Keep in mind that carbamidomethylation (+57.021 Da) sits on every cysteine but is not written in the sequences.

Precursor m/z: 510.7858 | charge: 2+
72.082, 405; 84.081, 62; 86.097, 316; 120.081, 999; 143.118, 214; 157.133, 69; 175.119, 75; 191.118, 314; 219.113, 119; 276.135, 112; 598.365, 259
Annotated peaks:
* 120.081 = immonium F
* 72.082 = immonium V
* 191.118 = a2
* 598.365 = y5
* 219.113 = b2
* 276.135 = b3
* 175.119 = y1
Best hit: FAGFPVQVR (confident, 99%)
Chemical formula: C49H73N13O11; Monoisotopic mass: 1019.5553 Da; Intensity explained: 78%; Bond coverage: 4 of 8; Observed mass: 1019.557 Da

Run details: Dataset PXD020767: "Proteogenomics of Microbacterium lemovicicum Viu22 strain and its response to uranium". Material from Microbacterium sp. LEw-1055 was analysed. Sample conditions: strain: Viu22. Cleavage enzyme: trypsin. Mass spectrometer: Q Exactive HF.